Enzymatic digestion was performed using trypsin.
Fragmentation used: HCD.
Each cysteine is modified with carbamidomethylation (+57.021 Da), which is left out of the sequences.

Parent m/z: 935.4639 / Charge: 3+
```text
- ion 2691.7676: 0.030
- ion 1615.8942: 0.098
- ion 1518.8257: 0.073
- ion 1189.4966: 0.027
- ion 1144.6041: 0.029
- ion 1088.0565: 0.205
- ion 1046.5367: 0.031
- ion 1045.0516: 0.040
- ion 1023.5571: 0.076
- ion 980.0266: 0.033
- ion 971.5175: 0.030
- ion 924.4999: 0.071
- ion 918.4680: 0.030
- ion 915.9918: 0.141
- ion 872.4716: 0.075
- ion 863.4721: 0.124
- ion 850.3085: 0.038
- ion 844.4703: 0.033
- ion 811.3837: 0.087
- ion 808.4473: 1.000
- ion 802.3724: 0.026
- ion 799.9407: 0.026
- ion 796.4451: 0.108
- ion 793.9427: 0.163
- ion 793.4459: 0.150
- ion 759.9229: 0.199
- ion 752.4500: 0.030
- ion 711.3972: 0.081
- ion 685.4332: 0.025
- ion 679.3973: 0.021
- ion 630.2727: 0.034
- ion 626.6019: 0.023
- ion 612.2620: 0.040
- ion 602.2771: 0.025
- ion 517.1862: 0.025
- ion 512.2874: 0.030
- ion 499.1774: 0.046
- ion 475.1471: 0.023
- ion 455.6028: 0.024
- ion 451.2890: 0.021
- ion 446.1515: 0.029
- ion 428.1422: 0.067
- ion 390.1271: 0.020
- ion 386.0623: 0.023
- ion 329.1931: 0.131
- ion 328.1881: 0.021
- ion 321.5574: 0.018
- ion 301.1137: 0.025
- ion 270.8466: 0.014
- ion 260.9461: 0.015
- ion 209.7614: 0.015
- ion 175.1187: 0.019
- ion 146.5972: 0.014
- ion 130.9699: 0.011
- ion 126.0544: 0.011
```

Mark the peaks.
y1 +R at 175.12 | y3 +PG at 329.19 | y8 at 796.45 | y9 +Q at 924.50 | y10 +V at 1023.56 | y10++ at 512.29 | y14++ at 711.40 | y15 +P at 1518.83 | y15++ at 759.92 | y16 +P at 1615.89 | y16++ at 808.45 | y18++ +GA at 872.47 | y19++ +S at 915.99 | y20++ +Q at 980.03 | y22++ +SE at 1088.06 | y23++ +L at 1144.60 | b5 at 446.15 | b6 +A at 517.19 | b7 +L at 630.27 | b13 at 1189.50 | y16-NH3++ at 799.94 | y18-H2O++ at 863.47 | y20-NH3++ at 971.52 | b5-H2O at 428.14 | b6-H2O at 499.18 | b7-H2O at 612.26 | a7 at 602.28 | int. GGDA at 301.11

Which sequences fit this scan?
{"TDGGDALSEQSGAPPPSTLVQGPQGKPGR": "high"}

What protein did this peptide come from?
C1q-related factor (C1QL1, O75973), residues 46 to 74.

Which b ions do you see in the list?
b5, b6, b7 and b13.